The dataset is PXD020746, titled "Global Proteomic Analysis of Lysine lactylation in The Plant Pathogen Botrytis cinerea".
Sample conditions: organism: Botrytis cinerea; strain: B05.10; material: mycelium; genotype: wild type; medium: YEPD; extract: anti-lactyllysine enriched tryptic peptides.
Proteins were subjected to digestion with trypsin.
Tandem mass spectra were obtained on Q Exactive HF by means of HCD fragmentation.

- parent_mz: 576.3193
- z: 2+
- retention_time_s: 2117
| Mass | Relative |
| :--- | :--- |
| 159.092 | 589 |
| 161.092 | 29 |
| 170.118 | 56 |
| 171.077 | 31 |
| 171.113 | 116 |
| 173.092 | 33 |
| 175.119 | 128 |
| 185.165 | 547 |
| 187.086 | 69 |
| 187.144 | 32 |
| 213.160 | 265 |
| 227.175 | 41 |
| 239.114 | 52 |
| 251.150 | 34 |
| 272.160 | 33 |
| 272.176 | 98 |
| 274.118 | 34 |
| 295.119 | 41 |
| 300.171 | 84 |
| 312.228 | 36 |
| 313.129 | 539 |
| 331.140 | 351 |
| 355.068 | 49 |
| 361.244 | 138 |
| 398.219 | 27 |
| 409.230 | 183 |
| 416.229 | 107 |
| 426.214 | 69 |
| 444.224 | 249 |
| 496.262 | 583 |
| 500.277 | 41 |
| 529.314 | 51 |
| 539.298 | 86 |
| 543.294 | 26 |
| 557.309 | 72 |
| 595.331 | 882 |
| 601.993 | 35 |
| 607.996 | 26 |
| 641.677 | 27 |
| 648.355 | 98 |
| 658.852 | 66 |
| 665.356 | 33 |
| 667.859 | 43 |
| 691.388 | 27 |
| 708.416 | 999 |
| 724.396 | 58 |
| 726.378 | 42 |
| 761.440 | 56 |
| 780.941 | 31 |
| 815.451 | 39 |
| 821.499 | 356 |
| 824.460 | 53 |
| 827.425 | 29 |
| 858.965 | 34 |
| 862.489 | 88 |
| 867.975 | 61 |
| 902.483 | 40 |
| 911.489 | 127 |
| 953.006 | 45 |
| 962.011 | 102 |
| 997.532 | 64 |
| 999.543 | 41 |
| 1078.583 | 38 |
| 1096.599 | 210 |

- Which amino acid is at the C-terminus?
  R (arginine).

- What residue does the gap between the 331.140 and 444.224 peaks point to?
  Delta = 113.084; match: leucine or isoleucine (L/I) (residue mass 113.084).

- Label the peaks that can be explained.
  708.416 = y6; 595.331 = y5; 159.092 = imm W; 496.262 = y4; 185.165 = LV-CO internal; 313.129 = b3-H2O; 821.499 = y7; 331.140 = b3; 213.160 = LV internal; 444.224 = b4; 409.230 = y3; 175.119 = y1; 416.229 = a4; 272.176 = WL-CO internal; 539.298 = b5-H2O; 300.171 = WL internal; 557.309 = b5; 426.214 = b4-H2O; 529.314 = a5; 227.175 = LL internal; 274.118 = SW internal; 691.388 = y6-NH3

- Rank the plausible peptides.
  GSWLLVSPHR
Match probability: 99%
Next best: none in contention

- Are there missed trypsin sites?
  Zero.

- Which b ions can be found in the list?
  b3, b4 and b5.